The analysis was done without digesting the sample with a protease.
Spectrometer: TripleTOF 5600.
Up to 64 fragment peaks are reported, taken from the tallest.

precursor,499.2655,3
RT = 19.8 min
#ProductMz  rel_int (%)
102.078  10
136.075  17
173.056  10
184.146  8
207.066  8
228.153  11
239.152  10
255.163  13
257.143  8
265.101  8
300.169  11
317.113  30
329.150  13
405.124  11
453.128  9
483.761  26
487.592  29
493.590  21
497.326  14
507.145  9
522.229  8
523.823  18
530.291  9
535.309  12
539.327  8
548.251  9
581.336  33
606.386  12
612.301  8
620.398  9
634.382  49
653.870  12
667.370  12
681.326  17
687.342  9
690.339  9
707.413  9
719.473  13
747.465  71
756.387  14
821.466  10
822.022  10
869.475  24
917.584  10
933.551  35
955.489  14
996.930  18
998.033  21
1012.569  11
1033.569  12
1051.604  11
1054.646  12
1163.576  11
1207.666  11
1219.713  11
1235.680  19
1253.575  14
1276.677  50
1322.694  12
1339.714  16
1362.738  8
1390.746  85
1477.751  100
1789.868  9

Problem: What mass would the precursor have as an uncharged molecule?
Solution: It comes to 1494.775 Da, via (m/z − 1.00728) × 3.

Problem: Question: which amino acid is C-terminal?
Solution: Serine, written S.

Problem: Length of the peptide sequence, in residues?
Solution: The peptide is 12 residues long.

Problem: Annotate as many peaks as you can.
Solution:
497.326  b4
634.382  b5
747.465  b6
933.551  b7
523.823  b8++
581.336  b9++
1276.677  b10
1390.746  b11
317.113  y3-H2O
690.339  y11-NH3++
687.342  b11-NH3++
606.386  a5
719.473  a6
1362.738  a11
493.590  precursor-NH3+++

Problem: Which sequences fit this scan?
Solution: VQLRHLWLDDNS
Est. probability: 0.98